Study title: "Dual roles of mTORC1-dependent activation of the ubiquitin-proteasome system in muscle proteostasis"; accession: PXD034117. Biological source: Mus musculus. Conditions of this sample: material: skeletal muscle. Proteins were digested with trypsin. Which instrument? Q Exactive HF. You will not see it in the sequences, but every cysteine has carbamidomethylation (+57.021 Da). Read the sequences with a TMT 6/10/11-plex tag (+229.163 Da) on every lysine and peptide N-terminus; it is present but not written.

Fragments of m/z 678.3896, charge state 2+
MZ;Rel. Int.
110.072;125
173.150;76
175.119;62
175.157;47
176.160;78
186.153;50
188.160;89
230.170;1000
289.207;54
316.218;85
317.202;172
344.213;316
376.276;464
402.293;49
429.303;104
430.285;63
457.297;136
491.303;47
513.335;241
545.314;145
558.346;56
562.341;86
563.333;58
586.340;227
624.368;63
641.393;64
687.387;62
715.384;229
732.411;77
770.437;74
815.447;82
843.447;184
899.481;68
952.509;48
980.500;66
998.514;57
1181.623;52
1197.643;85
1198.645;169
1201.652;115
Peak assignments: y1 +K 376.276, y2 +H 513.335, y3 +Q 641.393, y4 +E 770.437, y5 +E 899.481, b1 +N 344.213, b2 +L 457.297, b3 +E 586.340, b4 +E 715.384, b5 +Q 843.447, b6 +H 980.500, y3-NH3 624.368, a1 316.218, a2 429.303, a3 558.346, a4 687.387, a5 815.447, a6 952.509, imm H 110.072, whole tag 230.170
Interpretation: NLEEQHK
Conf.: confident, 99%
Mods: only the fixed ones | Theoretical neutral mass: 1354.7611 Da | Intensity explained: 69% | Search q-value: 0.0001 | Protein match: Cardiomyopathy-associated protein 5 (Cmya5, Q70KF4)